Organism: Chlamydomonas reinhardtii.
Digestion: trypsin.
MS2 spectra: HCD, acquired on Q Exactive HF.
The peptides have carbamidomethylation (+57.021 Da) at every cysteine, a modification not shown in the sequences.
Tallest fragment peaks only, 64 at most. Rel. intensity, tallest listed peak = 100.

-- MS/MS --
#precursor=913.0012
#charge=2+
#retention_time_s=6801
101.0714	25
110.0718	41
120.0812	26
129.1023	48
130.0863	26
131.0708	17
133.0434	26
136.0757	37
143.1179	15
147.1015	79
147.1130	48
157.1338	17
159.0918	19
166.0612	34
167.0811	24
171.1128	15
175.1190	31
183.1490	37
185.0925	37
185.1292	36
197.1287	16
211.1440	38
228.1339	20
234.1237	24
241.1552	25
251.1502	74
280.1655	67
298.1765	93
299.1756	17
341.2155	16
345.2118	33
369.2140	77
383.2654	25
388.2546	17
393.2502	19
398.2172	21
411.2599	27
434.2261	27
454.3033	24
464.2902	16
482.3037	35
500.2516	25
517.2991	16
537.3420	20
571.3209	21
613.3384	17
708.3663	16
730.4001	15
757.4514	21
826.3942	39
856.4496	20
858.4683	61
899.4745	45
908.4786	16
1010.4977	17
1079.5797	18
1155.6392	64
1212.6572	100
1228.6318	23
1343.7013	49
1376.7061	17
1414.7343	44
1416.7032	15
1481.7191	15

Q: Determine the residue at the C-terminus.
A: K, that is, lysine.

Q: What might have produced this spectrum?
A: LPSLAMGPTVGANVEQLK
P(correct): 99%
Lower-ranked matches: nothing close

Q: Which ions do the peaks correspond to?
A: 101.0714 is imm. Q, 129.1023 is y1-H2O, 130.0863 is y1-NH3, 147.1130 is y1, 183.1490 is a2, 211.1440 is b2, 228.1339 is internal VGA, 280.1655 is b3-H2O, 298.1765 is b3, 369.2140 is internal PSLA, 383.2654 is a4, 388.2546 is y3, 393.2502 is b4-H2O, 411.2599 is b4, 464.2902 is b5-H2O, 500.2516 is internal PSLAM, 517.2991 is y4, 613.3384 is b6, 856.4496 is y17++, 858.4683 is y8, 1155.6392 is y11, 1212.6572 is y12, 1343.7013 is y13, 1414.7343 is y14

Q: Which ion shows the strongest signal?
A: The peak at m/z 1212.6572 belongs to y12, i.e. the last 12 residues (GPTVGANVEQLK), charge 1+.

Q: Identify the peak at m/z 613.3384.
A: The signal at m/z 613.3384 is annotated b6: the first 6 residues (LPSLAM), charge 1+.